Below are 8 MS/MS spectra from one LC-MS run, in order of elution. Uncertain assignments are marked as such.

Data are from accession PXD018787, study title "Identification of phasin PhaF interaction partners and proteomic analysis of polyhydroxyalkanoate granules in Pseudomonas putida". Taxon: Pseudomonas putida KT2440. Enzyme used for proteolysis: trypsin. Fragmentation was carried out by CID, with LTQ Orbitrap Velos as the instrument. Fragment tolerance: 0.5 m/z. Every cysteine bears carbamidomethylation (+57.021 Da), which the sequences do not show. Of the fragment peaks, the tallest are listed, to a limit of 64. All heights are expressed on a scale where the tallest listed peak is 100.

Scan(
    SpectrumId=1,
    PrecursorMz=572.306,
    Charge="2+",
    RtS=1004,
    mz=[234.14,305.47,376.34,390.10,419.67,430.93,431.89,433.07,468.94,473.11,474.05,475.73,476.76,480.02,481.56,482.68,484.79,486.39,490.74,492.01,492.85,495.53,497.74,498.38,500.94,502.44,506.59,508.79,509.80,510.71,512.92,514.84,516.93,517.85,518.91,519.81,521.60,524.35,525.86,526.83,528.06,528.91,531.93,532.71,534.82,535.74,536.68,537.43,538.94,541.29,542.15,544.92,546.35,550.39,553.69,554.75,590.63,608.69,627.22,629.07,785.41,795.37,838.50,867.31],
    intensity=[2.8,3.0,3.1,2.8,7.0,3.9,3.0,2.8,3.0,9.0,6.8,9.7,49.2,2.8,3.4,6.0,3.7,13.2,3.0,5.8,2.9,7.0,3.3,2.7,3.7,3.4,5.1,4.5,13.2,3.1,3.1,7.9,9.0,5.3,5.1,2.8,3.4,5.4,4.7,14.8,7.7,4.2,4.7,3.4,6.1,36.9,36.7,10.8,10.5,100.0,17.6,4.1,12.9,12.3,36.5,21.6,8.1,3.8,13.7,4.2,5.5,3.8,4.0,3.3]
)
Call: unidentified

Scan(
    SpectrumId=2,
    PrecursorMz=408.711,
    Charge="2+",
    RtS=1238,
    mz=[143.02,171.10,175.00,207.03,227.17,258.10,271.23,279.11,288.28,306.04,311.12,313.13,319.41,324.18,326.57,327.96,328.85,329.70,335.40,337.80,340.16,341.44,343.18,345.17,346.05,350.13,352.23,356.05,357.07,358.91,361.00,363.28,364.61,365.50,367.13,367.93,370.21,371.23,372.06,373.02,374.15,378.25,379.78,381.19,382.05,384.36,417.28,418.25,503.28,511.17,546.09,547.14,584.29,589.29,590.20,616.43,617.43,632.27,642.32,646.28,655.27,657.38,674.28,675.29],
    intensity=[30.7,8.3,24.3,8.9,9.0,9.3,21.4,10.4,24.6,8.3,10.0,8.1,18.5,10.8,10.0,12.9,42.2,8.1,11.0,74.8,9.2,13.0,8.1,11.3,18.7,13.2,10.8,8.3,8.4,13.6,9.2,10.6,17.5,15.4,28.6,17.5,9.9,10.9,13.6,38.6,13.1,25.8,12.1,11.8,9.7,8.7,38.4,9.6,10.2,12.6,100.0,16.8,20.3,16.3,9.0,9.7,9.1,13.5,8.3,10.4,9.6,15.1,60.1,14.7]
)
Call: AAQEELR
Confidence: strong
PTMs: none
Cleavages seen: 6 of 6
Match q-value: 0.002
From protein: Exopolysaccharide transport protein (PP_3127, Q88I74)
Residues: 233-239
Species: Pseudomonas putida
Stretches of unproven order: none
Assignments: 546.09 y4 | 337.80 y5 2+ | 674.28 y5 | 373.02 y6 2+ | 417.28 y3 | 143.02 b2 | 288.28 y2 | 175.00 y1 | 271.23 b3 | 547.14 y4 13C | 675.29 y5 13C | 511.17 b5-H2O | 418.25 y3 13C | 642.32 b6

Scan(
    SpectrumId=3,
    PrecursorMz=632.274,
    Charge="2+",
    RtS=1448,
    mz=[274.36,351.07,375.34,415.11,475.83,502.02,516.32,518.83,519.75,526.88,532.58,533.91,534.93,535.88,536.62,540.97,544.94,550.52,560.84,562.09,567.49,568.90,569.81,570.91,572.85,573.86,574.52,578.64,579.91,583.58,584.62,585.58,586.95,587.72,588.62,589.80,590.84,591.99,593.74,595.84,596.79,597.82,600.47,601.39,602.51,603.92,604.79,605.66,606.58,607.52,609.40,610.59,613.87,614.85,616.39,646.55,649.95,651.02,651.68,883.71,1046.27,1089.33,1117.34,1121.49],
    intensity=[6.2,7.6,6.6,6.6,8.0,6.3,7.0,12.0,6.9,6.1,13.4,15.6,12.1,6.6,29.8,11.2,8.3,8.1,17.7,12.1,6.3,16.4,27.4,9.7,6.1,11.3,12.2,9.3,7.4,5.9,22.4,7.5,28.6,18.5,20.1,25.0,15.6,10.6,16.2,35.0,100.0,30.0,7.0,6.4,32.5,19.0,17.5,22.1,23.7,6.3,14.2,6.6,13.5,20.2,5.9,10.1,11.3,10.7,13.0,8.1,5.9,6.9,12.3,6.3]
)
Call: unassigned

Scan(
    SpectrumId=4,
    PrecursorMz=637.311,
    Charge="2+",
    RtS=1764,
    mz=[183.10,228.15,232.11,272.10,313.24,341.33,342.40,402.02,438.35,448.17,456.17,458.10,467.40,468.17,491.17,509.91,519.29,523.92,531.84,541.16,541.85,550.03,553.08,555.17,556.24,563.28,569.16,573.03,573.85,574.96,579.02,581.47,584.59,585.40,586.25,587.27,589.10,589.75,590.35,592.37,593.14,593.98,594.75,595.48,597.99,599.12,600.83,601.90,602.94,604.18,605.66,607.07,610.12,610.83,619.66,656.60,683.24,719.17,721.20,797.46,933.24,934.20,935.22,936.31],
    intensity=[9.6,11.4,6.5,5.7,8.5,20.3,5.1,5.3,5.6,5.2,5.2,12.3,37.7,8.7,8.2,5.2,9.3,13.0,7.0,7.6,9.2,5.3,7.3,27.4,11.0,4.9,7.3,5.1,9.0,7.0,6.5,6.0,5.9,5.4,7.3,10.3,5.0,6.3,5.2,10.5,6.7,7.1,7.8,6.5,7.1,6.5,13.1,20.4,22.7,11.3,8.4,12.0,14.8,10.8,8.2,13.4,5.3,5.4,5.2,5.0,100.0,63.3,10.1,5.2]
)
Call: GAVIPESCNAQK
Confidence: weak
Assignments: 933.24 y8 | 934.20 y8 13C | 467.40 y8 2+ | 341.33 b4 | 523.92 y9 2+ | 228.15 b3 | 313.24 a4 | 438.35 b5

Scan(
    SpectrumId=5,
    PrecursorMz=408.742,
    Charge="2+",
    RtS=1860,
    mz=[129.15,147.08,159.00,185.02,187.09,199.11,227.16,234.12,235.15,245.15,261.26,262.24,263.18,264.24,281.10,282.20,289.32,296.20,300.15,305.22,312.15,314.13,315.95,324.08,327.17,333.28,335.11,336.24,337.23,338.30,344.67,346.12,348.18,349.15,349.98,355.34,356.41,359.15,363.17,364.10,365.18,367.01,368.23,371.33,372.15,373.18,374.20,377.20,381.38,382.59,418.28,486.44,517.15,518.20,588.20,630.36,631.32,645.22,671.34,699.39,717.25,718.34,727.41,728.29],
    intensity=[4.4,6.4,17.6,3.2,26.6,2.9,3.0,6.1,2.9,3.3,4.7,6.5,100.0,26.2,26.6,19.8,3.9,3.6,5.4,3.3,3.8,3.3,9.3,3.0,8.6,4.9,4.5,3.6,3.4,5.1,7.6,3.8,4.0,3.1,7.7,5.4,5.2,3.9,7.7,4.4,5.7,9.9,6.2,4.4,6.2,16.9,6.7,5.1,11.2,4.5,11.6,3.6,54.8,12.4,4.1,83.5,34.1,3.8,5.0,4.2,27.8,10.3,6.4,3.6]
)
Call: VSIVEAAK
Confidence: strong
PTMs: none
Cleavages seen: 5 of 7
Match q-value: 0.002
From protein: Gamma-glutamylputrescine oxidase (puuB, Q88K44)
Residues: 55-62
Species: Pseudomonas putida
Stretches of unproven order: E5-A7
Assignments: 630.36 y6 | 517.15 y5 | 631.32 y6 13C | 717.25 y7 | 187.09 b2 | 159.00 a2 | 518.20 y5 13C | 418.28 y4 | 718.34 y7 13C | 315.95 y6 2+ | 147.08 y1 | 300.15 b3 | 699.39 y7-H2O

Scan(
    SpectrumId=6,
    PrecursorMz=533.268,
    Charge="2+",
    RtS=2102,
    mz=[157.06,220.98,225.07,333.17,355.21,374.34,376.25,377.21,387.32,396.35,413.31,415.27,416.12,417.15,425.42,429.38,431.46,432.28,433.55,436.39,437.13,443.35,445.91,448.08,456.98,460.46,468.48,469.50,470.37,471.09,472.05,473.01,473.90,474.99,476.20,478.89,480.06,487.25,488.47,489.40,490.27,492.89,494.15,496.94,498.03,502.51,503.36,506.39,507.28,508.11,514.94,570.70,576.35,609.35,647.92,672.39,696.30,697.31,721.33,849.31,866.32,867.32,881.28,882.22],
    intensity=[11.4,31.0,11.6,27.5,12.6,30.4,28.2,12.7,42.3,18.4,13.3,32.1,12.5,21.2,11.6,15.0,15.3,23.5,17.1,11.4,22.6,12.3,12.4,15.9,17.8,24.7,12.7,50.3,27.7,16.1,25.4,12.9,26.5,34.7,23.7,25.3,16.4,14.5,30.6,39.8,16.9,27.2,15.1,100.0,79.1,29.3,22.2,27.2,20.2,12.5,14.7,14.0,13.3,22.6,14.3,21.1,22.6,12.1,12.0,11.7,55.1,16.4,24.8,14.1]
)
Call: unassigned

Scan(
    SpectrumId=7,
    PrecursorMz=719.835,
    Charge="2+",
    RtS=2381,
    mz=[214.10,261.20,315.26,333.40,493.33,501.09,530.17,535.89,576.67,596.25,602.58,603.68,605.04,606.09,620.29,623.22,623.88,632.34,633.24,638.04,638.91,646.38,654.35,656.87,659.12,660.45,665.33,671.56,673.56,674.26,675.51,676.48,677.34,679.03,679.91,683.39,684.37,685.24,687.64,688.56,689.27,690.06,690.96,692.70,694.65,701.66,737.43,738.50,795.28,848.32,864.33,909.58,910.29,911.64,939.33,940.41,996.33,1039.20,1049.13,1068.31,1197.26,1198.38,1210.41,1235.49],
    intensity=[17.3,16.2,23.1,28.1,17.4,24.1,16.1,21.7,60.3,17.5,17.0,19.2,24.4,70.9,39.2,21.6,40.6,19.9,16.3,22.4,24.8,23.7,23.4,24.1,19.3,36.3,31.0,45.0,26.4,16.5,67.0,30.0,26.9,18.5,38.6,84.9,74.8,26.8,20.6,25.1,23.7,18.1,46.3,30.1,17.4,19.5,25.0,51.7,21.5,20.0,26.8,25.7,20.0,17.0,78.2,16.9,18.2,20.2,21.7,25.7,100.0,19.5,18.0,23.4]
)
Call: unknown

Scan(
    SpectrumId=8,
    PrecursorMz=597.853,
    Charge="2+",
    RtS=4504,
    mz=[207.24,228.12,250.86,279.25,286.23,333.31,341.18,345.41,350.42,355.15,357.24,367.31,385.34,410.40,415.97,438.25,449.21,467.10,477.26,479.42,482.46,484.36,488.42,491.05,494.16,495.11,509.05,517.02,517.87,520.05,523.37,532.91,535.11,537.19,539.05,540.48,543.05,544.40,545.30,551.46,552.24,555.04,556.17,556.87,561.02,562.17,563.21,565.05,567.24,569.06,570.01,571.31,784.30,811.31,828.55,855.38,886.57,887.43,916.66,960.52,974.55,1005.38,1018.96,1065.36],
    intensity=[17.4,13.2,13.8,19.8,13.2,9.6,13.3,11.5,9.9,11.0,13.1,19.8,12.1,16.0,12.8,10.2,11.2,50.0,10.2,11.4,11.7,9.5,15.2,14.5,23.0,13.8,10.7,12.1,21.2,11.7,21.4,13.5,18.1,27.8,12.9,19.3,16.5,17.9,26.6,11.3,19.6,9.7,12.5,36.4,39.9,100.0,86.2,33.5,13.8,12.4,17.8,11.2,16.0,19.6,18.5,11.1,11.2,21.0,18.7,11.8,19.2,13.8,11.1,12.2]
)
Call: no reliable match